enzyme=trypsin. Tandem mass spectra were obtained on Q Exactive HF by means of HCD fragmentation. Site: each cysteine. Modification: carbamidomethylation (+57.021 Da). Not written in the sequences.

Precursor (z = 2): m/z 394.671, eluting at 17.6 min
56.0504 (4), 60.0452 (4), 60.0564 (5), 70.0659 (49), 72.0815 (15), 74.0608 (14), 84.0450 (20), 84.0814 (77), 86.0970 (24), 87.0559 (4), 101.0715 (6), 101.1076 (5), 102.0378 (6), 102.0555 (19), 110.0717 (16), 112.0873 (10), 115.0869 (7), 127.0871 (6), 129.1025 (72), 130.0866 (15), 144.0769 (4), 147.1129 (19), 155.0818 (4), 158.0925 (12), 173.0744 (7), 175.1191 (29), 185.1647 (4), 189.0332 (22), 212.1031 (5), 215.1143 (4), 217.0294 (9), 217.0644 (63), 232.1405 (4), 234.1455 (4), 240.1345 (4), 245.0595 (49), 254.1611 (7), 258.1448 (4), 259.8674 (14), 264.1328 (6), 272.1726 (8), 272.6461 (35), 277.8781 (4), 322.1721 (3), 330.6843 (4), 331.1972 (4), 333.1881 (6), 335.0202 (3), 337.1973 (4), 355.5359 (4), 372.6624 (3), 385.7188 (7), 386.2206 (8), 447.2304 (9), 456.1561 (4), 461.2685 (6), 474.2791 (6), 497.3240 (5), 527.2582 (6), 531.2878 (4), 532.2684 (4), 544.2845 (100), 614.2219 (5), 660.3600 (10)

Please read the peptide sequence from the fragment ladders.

The precursor at m/z 394.671 with charge 2+ has a neutral mass of 787.327 Da.

Start at 19.018 (water plus a proton) and follow the y series from the C-terminus:
y1 175.1191: +156.1013 = R
y2 232.1405: +57.0214 = G
y3 333.1881: +101.0476 = T
y4 447.2304: +114.0423 = N
y5 544.2845: +97.0541 = P
What remains between the final y ion and the whole peptide (MH+)? 244.05 = a gap that fits D + E (order open)

From a start of one proton (1.007), the b ions read from the N-terminal end:
b2 245.0595: +244.0522 = a gap that fits D + E (order open)
b4 456.1561: +211.0966 = a gap that fits N + P (order open)
b6 614.2219: +158.0658 = a gap that fits A + S, or G + T (order open)
Last b ion to whole peptide (MH+, less water): 156.10 = R

That gives (244.0522 Da)PNTGR; these steps do not settle the rest.

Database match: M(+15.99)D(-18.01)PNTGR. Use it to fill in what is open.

- M(+15.99)D(-18.01): calculated 244.052, observed 244.0522
The peptide's calculated mass is 787.328 Da.

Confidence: 0.90
Assigned peaks: y(5) = 544.2845 | a(2) = 217.0644 | imm. P = 70.0659 | b(2) = 245.0595 | y(5)++ = 272.6461 | y(1) = 175.1191 | imm. T = 74.0608 | y(1)-NH3 = 158.0925 | imm. R-NH3 = 112.0873 | y(4) = 447.2304 | y(3) = 333.1881 | y(5)-NH3 = 527.2582 | y(5)-NH3++ = 264.1328 | PN internal = 212.1031 | b(6) = 614.2219 | imm. N = 87.0559 | b(4) = 456.1561 | y(2) = 232.1405 | y(2)-NH3 = 215.1143